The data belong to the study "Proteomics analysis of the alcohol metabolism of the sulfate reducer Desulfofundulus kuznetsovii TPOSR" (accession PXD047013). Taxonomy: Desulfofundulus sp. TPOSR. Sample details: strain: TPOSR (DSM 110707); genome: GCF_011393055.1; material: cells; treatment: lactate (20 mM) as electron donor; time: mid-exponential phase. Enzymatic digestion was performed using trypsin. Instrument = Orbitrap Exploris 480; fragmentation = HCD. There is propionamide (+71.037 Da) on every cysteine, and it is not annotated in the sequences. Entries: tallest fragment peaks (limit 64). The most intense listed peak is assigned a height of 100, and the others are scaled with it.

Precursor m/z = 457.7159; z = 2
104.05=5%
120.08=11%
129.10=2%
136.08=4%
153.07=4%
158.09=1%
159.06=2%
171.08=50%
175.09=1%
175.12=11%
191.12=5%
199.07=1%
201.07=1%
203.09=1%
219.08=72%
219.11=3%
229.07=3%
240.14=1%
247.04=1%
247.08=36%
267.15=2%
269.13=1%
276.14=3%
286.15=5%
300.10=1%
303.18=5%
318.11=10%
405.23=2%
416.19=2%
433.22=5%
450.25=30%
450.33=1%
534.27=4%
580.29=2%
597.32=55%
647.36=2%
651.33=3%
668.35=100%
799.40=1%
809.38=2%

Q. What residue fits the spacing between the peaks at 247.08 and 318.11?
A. Difference 71.03, in line with alanine (A) (residue mass 71.04).

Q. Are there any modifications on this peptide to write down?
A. None to report.

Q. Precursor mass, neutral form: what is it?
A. In daltons, 913.417, from (m/z − 1.00728) × 2.

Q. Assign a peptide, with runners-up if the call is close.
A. DMAFFQR
Chance of being right: 99%
Close rivals: n/a

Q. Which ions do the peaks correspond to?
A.
104.05  imm. M
120.08  imm. F
158.09  y1-NH3
175.09  int(MA-CO)
175.12  y1
203.09  int(MA)
219.08  a2
229.07  b2-H2O
247.08  b2
276.14  int(FQ)
286.15  y2-NH3
300.10  b3-H2O
303.18  y2
318.11  b3
433.22  y3-NH3
450.25  y3
580.29  y4-NH3
597.32  y4
651.33  y5-NH3
668.35  y5
799.40  y6